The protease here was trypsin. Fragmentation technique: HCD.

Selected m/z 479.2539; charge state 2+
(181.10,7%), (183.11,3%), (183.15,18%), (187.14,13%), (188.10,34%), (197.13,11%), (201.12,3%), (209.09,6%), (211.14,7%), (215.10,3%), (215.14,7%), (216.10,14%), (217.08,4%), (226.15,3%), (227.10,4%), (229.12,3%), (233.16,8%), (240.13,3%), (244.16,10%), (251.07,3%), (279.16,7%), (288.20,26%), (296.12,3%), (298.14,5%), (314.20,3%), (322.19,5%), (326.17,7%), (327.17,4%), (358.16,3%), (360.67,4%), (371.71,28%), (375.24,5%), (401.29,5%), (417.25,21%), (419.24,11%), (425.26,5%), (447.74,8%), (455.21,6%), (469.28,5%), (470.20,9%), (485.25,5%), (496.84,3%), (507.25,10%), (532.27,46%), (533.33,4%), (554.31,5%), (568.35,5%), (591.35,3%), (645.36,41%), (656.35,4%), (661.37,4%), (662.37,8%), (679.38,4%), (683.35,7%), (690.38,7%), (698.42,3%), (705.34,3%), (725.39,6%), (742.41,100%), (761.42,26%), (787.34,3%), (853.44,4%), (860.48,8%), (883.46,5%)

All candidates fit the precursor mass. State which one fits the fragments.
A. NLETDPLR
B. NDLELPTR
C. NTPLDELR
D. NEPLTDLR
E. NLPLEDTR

Choice C, NTPLDELR.

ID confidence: near certain, 99%
Peaks accounted for: y2 +LR (288.20), y3 +E (417.25), y4 +D (532.27), y5 +L (645.36), y6 +P (742.41), y6²⁺ (371.71), b2 +NT (216.10), y6-NH3 (725.39), b3-NH3 (296.12), a2 (188.10), internal-PL-CO (183.15), internal-LD-CO (201.12), internal-PL (211.14), internal-LD (229.12), internal-PLD (326.17), internal-LDE (358.16), internal-PLDE (455.21)